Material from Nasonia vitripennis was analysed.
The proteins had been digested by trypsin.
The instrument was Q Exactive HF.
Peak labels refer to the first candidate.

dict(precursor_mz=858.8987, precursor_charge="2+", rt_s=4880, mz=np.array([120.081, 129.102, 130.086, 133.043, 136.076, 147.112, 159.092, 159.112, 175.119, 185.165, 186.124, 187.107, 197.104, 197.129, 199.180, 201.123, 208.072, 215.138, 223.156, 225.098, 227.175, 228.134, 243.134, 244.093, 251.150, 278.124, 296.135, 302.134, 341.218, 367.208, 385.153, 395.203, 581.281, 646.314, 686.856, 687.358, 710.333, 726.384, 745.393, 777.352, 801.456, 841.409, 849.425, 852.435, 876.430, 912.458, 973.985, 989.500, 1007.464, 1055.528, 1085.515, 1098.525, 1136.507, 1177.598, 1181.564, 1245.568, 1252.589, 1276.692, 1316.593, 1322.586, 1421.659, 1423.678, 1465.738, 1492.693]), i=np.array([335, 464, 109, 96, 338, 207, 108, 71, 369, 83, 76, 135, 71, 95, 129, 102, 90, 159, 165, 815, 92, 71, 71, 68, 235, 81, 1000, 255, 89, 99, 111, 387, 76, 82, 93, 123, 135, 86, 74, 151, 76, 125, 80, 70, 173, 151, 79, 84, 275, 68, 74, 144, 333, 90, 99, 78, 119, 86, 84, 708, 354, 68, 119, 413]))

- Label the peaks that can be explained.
  159.092: W immonium | 175.119: y1 | 197.104: a2 | 215.138: int(EL-CO) | 225.098: b2 | 243.134: int(EL) | 244.093: int(NE) | 278.124: b3-H2O | 296.135: b3 | 367.208: a4 | 395.203: b4 | 581.281: b5 | 646.314: y5 | 777.352: y6 | 876.430: y7 | 1007.464: y8 | 1136.507: y9 | 1322.586: y10 | 1421.659: y11 | 1492.693: y12

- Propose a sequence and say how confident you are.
  SHAVWEMVMNELDR [99%]